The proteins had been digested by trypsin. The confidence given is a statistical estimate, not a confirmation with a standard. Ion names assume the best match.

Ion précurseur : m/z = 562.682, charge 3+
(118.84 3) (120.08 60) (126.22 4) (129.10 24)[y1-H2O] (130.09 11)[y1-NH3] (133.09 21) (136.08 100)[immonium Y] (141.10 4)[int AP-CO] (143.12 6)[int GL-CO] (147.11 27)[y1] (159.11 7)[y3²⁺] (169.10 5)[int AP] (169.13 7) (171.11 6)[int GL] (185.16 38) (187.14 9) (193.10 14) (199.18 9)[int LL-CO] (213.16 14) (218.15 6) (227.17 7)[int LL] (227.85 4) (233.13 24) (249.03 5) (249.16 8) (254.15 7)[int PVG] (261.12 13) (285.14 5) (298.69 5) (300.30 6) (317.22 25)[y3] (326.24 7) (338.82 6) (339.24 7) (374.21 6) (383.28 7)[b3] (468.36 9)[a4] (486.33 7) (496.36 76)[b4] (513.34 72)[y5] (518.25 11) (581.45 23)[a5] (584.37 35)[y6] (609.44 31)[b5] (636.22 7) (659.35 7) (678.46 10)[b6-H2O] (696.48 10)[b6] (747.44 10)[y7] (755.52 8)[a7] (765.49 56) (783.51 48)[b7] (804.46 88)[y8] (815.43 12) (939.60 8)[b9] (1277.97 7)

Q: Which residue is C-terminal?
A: K (lysine).

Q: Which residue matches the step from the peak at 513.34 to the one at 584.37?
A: Observed 71.03, residue mass 71.04, matched to alanine (A).

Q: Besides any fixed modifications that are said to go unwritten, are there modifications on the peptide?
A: No, nothing to report.

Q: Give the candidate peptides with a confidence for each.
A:
1) RLLLLSSVGYAPVGLK | 0.99

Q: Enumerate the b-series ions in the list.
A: b3, b4, b5, b6, b7 and b9.

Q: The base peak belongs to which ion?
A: The ion observed at m/z 136.08 is immonium Y. It represents the immonium ion of tyrosine.

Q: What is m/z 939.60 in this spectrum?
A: The m/z 939.60 peak is b9, meaning the first 9 residues (RLLLLSSVG), charge 1+.